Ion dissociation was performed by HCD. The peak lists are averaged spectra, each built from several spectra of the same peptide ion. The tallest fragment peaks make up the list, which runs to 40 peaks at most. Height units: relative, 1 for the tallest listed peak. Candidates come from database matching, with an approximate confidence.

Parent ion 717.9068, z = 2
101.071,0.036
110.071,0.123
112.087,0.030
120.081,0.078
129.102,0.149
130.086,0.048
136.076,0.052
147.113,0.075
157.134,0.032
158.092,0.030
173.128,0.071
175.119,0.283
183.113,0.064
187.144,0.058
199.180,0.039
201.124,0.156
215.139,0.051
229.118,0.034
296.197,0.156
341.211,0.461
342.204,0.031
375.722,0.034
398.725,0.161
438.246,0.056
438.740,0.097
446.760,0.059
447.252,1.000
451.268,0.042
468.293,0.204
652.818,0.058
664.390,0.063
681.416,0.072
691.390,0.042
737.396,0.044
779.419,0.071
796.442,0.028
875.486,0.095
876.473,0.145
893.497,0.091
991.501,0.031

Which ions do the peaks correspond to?
175.119 = y1, 468.293 = y4, 681.416 = y6, 341.211 = y6++, 796.442 = y7, 398.725 = y7++, 893.497 = y8, 447.252 = y8++, 201.124 = b2, 158.092 = y1-NH3, 451.268 = y4-NH3, 664.390 = y6-NH3, 779.419 = y7-NH3, 876.473 = y8-NH3, 438.740 = y8-NH3++, 991.501 = y9-NH3, 183.113 = b2-H2O, 296.197 = b3-H2O, 173.128 = a2, 187.144 = int(TI-CO), 215.139 = int(TI), 229.118 = int(ID), 342.204 = int(IID), 112.087 = Imm-R-NH3

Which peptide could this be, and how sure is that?
VTIIDPN[Deamidated]GRPPVR - near certain, 99%

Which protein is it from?
Intermembrane phospholipid transport system binding protein MlaC (mlaC, P0ADV7), residues 135 to 147.

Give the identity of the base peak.
m/z 447.252 is labelled y8++, which refers to the last 8 residues (PNGRPPVR), charge 2+.

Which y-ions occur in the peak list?
y1, y4, y6, y7 and y8.